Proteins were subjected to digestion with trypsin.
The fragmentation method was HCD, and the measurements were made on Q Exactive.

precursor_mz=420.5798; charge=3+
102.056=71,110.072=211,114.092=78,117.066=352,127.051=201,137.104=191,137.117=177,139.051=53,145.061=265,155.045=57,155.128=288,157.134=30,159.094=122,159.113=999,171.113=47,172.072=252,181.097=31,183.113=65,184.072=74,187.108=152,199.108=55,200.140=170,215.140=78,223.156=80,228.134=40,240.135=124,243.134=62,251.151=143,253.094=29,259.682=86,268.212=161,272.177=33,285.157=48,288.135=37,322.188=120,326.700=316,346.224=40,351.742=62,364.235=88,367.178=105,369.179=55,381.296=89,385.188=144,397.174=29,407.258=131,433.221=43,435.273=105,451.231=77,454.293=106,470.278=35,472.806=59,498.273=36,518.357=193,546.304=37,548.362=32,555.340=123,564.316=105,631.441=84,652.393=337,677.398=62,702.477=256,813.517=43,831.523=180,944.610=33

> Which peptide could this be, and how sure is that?
GSGNLEAIHIIK(+8) 99%

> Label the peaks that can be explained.
102.056 imm(E) | 110.072 imm(H) | 117.066 a_2 | 127.051 b_2-H2O | 137.117 y_1-H2O | 145.061 b_2 | 155.128 y_1 | 184.072 b_3-H2O | 259.682 y_4++ | 268.212 y_2 | 285.157 internal GNL | 322.188 internal AIH | 351.742 y_6++ | 364.235 internal IHI | 381.296 y_3 | 407.258 y_7-H2O++ | 435.273 internal AIHI | 451.231 internal EAIH | 472.806 y_8++ | 518.357 y_4 | 631.441 y_5 | 702.477 y_6 | 813.517 y_7-H2O | 831.523 y_7 | 944.610 y_8

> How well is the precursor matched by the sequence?
The error is +4.0 ppm relative to the theoretical m/z of 420.5781.

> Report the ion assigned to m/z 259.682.
Ion y_4++ is the peak at m/z 259.682: the last 4 residues (HIIK), charge 2+.

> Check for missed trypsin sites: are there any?
Missed sites: 0.

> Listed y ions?
y1, y2, y3, y4, y5, y6, y7 and y8.